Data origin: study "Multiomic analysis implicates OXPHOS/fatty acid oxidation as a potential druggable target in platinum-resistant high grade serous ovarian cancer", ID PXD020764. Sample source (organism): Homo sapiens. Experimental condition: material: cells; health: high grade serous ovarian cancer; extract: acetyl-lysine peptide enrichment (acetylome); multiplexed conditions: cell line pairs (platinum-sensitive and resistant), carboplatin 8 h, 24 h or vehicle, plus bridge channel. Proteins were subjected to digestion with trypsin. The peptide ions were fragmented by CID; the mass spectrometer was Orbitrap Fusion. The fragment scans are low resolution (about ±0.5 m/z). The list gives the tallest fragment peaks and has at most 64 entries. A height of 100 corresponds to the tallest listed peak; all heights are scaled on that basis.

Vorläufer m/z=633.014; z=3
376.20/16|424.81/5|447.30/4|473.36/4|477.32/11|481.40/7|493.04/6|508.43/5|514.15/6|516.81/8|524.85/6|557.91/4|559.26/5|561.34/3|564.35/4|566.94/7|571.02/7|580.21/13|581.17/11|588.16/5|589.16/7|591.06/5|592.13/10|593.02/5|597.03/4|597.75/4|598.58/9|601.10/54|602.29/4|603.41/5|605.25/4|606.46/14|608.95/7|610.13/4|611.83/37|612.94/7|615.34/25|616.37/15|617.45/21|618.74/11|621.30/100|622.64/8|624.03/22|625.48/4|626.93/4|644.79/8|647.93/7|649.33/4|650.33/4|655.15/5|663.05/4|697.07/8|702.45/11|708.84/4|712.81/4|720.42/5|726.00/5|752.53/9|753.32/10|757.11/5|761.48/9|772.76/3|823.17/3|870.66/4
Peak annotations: [(376.20, "y1+"), (447.30, "y2+"), (644.79, "b8++"), (752.53, "b10-H2O++"), (761.48, "b10++")]
Top hit: (+229.16)-LDHK(+42.01)FDLM(+15.99)YAK(+229.16) [0.90]
Theoretical neutral mass: 1896.0221 Da; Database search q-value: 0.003; Residues the ladder does not order: L1-M8